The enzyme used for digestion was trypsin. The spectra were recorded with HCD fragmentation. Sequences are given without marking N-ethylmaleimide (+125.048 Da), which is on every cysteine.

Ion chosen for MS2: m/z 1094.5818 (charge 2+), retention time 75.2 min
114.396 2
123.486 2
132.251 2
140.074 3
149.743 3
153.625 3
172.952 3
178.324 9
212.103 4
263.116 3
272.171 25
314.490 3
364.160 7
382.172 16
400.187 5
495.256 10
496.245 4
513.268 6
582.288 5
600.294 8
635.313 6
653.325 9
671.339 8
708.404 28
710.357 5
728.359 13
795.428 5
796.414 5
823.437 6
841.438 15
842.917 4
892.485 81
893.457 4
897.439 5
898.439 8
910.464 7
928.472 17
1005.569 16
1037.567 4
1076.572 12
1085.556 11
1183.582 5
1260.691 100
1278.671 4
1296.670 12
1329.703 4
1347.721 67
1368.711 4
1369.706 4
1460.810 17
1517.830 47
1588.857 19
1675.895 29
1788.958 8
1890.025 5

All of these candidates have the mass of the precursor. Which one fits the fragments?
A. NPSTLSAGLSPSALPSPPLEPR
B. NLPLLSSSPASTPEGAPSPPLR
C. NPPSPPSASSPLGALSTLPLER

NPSTLSAGLSPSALPSPPLEPR, labeled A.

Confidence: 0.99
Annotation:
212.103 b2
272.171 y2
382.172 b4-H2O
400.187 b4
495.256 b5-H2O
496.245 b5-NH3
513.268 b5
582.288 b6-H2O
600.294 b6
653.325 b7-H2O
671.339 b7
708.404 y6
710.357 b8-H2O
728.359 b8
795.428 y7
823.437 b9-H2O
841.438 b9
892.485 y8
910.464 b10-H2O
928.472 b10
1005.569 y9
1037.567 y21(2+)
1183.582 b13
1260.691 y12
1278.671 b14-H2O
1296.670 b14
1329.703 y13-H2O
1347.721 y13
1460.810 y14
1517.830 y15
1588.857 y16
1675.895 y17
1788.958 y18
1890.025 y19